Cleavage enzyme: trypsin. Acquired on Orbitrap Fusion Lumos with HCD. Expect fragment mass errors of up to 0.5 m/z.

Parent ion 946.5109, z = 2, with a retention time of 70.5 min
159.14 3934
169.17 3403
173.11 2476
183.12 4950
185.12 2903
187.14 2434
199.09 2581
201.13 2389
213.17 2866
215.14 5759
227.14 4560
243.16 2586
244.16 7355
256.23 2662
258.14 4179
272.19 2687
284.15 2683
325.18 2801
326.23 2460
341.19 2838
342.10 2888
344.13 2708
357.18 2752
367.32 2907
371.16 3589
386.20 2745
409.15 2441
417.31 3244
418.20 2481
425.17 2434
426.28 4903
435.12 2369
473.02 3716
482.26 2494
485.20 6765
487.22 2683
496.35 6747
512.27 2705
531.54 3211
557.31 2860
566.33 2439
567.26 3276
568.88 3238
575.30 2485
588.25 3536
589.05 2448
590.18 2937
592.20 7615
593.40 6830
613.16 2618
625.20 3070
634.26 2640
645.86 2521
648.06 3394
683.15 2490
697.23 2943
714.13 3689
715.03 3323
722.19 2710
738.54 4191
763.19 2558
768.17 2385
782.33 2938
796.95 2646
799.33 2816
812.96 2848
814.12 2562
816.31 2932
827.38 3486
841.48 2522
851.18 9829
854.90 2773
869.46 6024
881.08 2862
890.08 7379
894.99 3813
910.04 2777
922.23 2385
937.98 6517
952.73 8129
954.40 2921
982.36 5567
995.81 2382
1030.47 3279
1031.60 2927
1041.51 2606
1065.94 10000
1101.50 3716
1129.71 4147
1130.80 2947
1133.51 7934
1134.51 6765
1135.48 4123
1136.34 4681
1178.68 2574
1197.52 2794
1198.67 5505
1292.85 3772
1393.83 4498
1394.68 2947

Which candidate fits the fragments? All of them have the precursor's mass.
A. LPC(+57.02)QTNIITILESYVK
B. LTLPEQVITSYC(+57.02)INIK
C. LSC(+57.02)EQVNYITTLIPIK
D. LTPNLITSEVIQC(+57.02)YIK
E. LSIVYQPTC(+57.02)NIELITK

Candidate A, LPC(+57.02)QTNIITILESYVK.

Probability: 0.99
Fragment ions: y3 +YVK = 409.15, y4 +S = 496.35, y5 +E = 625.20, y6 +L = 738.54, y8 +TI = 952.73, y9 +I = 1065.94, y10 +I = 1178.68, y10++ = 590.18, y11 +N = 1292.85, y12 +T = 1393.83, y14++ +C(+57.02)Q = 841.48, y15++ +P = 890.08, b3 +LPC(+57.02) = 371.16, b7 = 827.38, b9 +IT = 1041.51, b4-NH3 = 482.26, a2 = 183.12, prec-H2O++ = 937.98, y12 M+1 = 1394.68